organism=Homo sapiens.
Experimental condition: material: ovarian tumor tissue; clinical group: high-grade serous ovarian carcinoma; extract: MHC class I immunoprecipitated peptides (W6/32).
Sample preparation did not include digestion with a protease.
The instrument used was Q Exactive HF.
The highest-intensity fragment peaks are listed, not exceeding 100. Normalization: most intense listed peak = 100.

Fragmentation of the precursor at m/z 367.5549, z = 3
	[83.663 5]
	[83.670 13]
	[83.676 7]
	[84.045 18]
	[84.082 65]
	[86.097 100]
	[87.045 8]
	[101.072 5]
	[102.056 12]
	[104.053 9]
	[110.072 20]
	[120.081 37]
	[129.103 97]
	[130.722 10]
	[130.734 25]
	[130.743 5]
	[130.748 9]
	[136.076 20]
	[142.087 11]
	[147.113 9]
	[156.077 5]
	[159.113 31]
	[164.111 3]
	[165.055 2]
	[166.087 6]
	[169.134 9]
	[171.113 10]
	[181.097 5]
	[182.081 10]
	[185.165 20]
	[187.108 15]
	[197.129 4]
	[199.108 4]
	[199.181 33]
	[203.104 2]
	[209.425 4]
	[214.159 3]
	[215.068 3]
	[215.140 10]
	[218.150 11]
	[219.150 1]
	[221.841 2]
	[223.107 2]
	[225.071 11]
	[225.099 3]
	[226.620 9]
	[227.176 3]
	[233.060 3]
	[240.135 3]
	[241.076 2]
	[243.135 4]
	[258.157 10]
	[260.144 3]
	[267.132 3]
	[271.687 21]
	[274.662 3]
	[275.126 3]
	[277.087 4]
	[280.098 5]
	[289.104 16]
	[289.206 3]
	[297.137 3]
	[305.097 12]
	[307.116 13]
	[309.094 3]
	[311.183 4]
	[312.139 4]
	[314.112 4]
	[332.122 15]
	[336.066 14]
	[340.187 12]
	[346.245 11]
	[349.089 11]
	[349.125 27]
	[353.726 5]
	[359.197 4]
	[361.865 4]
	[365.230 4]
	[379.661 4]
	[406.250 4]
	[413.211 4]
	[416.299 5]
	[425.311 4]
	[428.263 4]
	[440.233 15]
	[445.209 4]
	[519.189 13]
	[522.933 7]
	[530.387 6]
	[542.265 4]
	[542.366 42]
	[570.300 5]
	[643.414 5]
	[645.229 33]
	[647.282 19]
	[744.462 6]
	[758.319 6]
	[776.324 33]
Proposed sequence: KMPTTPVKAK (prob. 90%)
PTMs: none | Chemical formula: C49H89N13O13S | Mass error: +0.5 ppm | Cleavages seen: 7 of 9 | Observed mass: 1099.643 Da | Stretches of unproven order: K1-M2, P6-V7
Peaks accounted for:
ion	m/z
K-NH3 immonium	84.082
M immonium	104.053
y1-H2O	129.103
y1	147.113
y2	218.150
b2	260.144
y5++	271.687
y3	346.245
b4-H2O	440.233
b5-NH3	542.265
y5	542.366
y6	643.414
y7	744.462